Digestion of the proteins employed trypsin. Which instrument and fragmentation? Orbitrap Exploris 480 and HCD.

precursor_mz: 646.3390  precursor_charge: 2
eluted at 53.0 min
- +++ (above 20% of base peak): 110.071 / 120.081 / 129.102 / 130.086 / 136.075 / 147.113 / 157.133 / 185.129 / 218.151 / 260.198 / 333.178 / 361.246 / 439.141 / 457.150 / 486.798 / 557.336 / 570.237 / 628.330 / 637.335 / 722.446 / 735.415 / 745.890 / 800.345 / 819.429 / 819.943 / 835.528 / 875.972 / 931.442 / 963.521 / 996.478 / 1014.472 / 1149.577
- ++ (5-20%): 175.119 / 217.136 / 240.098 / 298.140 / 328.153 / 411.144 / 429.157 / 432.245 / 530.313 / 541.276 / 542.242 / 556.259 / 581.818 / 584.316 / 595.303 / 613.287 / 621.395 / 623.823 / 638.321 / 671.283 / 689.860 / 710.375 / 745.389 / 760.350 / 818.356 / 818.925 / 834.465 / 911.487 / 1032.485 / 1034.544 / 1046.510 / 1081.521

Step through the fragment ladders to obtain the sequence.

A neutral mass of 1290.663 Da follows from the precursor at m/z 646.3390 with charge 2+.

Stepping through the y ions from the C-terminus, beginning from water plus a proton (19.018):
y1 147.113: +128.095 = K
y2 260.198: +113.085 = L/I
y3 361.246: +101.048 = T
y5 621.395: +260.149 = a gap, perhaps F + L/I
y6 722.446: +101.051 = T
y7 835.528: +113.082 = L/I
From the final y ion to the full peptide (MH+): 456.14 = a gap that this step does not resolve

b series from the N-terminal end, starting value H+ (1.007):
b? 457.150: +456.143 = a gap that this step does not resolve
b? 570.237: +113.087 = L/I
b? 671.283: +101.046 = T
b? 818.356: +147.073 = F
b? 931.442: +113.086 = L/I
b? 1032.485: +101.043 = T
Going from the last b ion to the whole peptide (MH+ minus water): 241.18 = a gap, perhaps K + L/I

These singly charged ions give only part of the sequence: [456.143 Da]LTFLTLK. Mass does not tell L from I, so L stands for either.

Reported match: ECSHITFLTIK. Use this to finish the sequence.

ECSH accounts for the 456.143 gap (calc. 456.143).
The peptide's calculated mass is 1290.664 Da.

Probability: 99%
Fragment matches: 110.07 [H immonium], 120.08 [F immonium], 129.10 [y1-H2O], 130.09 [y1-NH3], 147.11 [y1], 260.20 [y2], 361.25 [y3], 429.16 [a4], 439.14 [b4-H2O], 457.15 [b4], 486.80 [y8(2+)], 530.31 [y9(2+)], 542.24 [a5], 570.24 [b5], 581.82 [y10(2+)], 621.40 [y5], 637.34 [parent-H2O(2+)], 671.28 [b6], 722.45 [y6], 800.35 [b7-H2O], 818.36 [b7], 835.53 [y7], 931.44 [b8], 1014.47 [b9-H2O], 1032.49 [b9]